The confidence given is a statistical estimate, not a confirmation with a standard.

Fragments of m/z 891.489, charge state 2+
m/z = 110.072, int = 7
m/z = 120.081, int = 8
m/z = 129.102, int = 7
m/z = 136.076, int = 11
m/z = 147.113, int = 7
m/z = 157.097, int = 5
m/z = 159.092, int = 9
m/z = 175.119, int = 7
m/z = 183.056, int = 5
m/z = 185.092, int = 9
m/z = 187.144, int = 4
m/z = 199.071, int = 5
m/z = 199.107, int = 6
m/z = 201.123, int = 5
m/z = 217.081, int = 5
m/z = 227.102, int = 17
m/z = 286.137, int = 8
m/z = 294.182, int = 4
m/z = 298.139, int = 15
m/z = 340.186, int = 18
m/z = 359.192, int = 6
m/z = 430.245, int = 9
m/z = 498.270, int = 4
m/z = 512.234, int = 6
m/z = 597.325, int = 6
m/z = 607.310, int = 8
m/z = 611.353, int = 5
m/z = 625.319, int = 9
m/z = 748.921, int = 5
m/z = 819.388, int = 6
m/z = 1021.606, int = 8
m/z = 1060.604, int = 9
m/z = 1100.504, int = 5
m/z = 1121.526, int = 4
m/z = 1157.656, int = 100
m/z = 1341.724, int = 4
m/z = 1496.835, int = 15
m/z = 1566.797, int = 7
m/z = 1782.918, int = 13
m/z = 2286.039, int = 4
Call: SPTPELPPEIVQSIFK
Confidence: 90%
Chemical formula: C83H132N18O25
Backbone bonds with an ion: 7 of 15
Measured neutral mass: 1780.963 Da
Fragment matches:
120.08,immonium F
129.10,y1-H2O+
147.11,y1+
157.10,a2+
185.09,b2+
199.11,int PT
201.12,int SI
227.10,int PE
286.14,b3+
294.18,y2+
340.19,int PEL
512.23,b5+
597.33,a6+
607.31,b6-H2O+
625.32,b6+
748.92,y13++
1060.60,y9+
1157.66,y10+
1496.84,y13+

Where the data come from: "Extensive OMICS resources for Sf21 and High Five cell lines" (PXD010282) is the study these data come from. The study covers Spodoptera frugiperda and Trichoplusia ni. For digestion, trypsin was used. Fragment m/z values are singly charged equivalents where a charge could be assigned, and as recorded otherwise.